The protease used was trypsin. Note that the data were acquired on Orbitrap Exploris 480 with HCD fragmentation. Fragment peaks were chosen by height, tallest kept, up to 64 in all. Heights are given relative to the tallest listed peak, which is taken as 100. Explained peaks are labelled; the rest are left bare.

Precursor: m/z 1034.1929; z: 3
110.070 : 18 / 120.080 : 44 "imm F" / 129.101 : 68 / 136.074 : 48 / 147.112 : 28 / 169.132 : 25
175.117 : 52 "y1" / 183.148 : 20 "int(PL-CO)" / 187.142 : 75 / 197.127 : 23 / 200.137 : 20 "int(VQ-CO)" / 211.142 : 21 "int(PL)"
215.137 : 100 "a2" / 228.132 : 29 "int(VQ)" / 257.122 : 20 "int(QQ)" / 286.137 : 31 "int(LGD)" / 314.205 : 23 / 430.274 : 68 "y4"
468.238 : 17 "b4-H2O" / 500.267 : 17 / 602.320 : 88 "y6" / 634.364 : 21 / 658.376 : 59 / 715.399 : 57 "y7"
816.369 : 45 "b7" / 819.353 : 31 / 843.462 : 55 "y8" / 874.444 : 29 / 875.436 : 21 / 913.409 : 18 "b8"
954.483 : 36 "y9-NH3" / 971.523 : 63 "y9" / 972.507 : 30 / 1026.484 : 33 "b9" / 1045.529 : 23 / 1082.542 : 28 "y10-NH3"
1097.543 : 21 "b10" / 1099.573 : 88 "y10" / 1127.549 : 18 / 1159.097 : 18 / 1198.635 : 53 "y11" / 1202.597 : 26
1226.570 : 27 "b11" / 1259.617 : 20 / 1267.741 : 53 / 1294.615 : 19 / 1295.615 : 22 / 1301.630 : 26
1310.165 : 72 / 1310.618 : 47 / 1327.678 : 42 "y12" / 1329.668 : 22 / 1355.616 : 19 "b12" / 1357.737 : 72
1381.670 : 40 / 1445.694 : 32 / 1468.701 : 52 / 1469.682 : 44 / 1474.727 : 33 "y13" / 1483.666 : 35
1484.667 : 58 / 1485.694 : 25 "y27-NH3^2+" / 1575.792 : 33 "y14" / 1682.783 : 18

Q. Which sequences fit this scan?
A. LEKDESNPLAEEGLTFEVQQQLGDGVVR - 99%

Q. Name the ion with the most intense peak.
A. Ion: a2. m/z: 215.137. Corresponds to the first 2 residues (LE), charge 1+, minus CO.